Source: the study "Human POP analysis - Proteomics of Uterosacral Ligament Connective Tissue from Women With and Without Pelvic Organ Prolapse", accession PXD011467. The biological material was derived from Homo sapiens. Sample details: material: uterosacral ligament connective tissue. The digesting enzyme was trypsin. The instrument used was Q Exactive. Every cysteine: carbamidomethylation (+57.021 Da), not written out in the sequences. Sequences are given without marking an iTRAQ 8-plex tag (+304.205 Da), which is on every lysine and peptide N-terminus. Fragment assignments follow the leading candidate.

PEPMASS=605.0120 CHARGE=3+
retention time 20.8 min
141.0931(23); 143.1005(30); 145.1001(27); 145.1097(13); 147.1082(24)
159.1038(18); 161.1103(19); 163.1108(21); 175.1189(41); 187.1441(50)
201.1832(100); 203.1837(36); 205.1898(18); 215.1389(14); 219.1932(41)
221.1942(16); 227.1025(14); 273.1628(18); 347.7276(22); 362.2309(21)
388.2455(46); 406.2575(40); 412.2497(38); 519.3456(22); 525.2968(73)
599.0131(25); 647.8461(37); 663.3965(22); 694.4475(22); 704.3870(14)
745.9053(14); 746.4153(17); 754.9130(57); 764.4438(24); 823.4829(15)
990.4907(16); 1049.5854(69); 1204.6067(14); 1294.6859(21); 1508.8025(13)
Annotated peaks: y1+ = 175.12; internal PE = 227.10; y3++ = 347.73; b1+ = 406.26; y4++ = 412.25; b2+ = 519.35; y6++ = 525.30; p-H2O+++ = 599.01; y9++ = 647.85; b4+ = 663.40; y3+ = 694.45; y10++ = 704.39; b5+ = 764.44; y4+ = 823.48; y6+ = 1049.59; y9+ = 1294.69
Peptide: TLSGTPEESKR (prob. 0.99)
Elemental formula: C63[13C]14H133N21[15N]2O26 | Bond coverage: 7 of 10 | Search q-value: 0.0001 | Species: Homo sapiens | Measured neutral mass: 1812.014 Da